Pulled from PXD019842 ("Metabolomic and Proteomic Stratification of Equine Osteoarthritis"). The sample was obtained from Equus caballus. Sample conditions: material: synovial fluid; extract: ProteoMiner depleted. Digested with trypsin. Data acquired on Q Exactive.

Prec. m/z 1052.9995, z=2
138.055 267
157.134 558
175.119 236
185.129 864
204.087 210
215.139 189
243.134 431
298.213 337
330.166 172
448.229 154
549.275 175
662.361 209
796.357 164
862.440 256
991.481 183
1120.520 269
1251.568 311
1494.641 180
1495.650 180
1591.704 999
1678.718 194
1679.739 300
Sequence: AIIESPGGEMEEAELTSWR
Match confidence: 0.99
Monoisotopic mass: 2103.9783 Da
Precursor error: +2.9 ppm
Cleavages seen: 13 of 18
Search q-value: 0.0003
Protein: C4a anaphylatoxin (LOC100059239, A0A9L0R7H5)
Taxon: Equus caballus
Termini: one end was not made by the enzyme
Fragment matches: 157.134 a2, 175.119 y1, 185.129 b2, 215.139 int(LT), 243.134 int(IE), 298.213 b3, 330.166 int(IES), 448.229 y3, 549.275 y4, 662.361 y5, 796.357 y14^2, 862.440 y7, 991.481 y8, 1120.520 y9, 1251.568 y10, 1494.641 y13, 1495.650 y13 M+1, 1591.704 y14, 1678.718 y15